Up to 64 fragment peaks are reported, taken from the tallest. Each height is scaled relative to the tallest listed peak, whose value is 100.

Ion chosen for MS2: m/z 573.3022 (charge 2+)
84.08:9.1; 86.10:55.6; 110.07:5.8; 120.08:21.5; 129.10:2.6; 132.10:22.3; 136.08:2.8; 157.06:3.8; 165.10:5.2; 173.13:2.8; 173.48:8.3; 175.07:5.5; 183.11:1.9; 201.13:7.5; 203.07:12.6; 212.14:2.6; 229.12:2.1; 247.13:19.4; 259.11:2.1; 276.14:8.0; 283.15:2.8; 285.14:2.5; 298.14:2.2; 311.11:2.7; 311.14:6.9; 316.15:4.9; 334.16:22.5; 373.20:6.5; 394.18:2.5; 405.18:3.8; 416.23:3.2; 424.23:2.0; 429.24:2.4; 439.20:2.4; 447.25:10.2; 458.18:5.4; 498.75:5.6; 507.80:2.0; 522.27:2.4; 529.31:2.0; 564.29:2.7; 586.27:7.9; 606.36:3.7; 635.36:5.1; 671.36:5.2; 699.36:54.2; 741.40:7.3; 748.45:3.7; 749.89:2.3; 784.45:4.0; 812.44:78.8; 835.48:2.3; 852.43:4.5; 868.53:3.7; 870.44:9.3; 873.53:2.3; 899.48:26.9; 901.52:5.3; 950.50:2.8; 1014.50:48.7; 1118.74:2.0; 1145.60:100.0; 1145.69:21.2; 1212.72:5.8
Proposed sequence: KM(ox)YFIISDL, 0.99
Modified residues: oxidation on M2
Molecular formula: C54H84N10O15S
Calculated monoisotopic mass: 1144.5838 Da
Backbone bonds with an ion: 7 of 8
Precursor neutral mass: 1144.590 Da
Stretches of unproven order: K1-M2
Ion assignments:
ion	m/z
Imm-K-17	84.08
Imm-L/I	86.10
Imm-F	120.08
y1	132.10
Imm-Y	136.08
internal IS-28	173.13
internal SD-28	175.07
internal IS-18	183.11
internal IS	201.13
internal SD	203.07
b2-64	212.14
y2-18	229.12
y2	247.13
b2	276.14
internal YF-28	283.15
internal M(ox)Y	311.11
internal YF	311.14
y3-18	316.15
y3	334.16
internal YFI	424.23
y4-18	429.24
b3	439.20
y4	447.25
internal M(ox)YF	458.18
b8-18(2+)	498.75
b4-64	522.27
p-18(2+)	564.29
b4	586.27
b5-64	635.36
a5	671.36
b5	699.36
b6-64	748.45
a6	784.45
b6	812.44
b7-64	835.48
b7	899.48
b8-64	950.50
b8	1014.50
p	1145.60
Likely co-fragmented peptide: FQEPDIHFL, 2+, precursor 573.29. Ions: b3 405.18, y3 416.23, y4 529.31, y6 741.40, y7 870.44

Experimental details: organism=Homo sapiens. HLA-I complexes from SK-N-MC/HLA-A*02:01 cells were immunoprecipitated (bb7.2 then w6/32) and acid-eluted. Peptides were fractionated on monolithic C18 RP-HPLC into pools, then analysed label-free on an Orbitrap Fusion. Sample conditions: run type: fraction series; strain: SK-N-MC expressing HLA-A*02:01; material: cells; health: Ewing sarcoma; treatment: untreated; extract: HLA class I peptides (bb7.2 immunoprecipitation); fraction: 1. Take into account that no protease digestion was applied to these peptides. Note that the instrument was Orbitrap Fusion.